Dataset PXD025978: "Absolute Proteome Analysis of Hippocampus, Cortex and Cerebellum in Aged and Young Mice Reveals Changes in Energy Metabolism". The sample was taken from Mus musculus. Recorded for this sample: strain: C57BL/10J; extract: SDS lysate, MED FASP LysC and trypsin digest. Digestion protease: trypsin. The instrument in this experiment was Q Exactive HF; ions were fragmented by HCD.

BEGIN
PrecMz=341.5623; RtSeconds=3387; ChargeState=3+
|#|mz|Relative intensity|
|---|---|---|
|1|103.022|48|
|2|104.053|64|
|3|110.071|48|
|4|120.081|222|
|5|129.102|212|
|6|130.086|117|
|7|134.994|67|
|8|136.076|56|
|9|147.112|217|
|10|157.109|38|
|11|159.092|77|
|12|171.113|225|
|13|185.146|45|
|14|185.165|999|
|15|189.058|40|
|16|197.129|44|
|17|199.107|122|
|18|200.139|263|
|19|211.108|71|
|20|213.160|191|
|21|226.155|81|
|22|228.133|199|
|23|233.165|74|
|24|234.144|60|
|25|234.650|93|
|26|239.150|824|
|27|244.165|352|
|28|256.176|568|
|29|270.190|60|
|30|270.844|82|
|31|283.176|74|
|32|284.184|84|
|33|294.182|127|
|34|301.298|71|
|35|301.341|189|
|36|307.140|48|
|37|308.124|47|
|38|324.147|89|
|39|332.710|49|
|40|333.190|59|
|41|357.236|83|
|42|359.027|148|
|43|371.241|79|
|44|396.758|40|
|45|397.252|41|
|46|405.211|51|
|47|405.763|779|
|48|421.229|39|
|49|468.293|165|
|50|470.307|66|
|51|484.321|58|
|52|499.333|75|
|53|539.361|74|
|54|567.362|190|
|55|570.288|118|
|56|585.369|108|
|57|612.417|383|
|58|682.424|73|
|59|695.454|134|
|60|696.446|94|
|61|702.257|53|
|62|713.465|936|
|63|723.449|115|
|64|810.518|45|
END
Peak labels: [(147.11, "y1 +K"), (244.17, "y2 +P"), (499.33, "y4 +RV"), (612.42, "y5 +I"), (713.47, "y6 +T"), (357.24, "y6^2"), (810.52, "y7 +P"), (405.76, "y7^2"), (270.84, "y7^3"), (213.16, "b2 +VL"), (129.10, "y1-18"), (130.09, "y1-17"), (226.16, "y2-18"), (695.45, "y6-18"), (696.45, "y6-17"), (396.76, "y7-18^2"), (397.25, "y7-17^2"), (185.17, "a2"), (171.11, "int(PT-28)"), (197.13, "int(VP)"), (199.11, "int(PT)"), (256.18, "int(RV)"), (270.19, "int(IR)"), (371.24, "int(TIR)"), (468.29, "int(PTIR)"), (470.31, "int(TIRV)"), (567.36, "int(PTIRV)")]
What it could be: {"VLPTIRVPK": 0.99}
Mods: none
Calculated mass: 1021.6648 Da
Error: +0.3 ppm
Intensity explained: 62%
Bonds covered: 6 of 8
Cleavage: one end was not made by the enzyme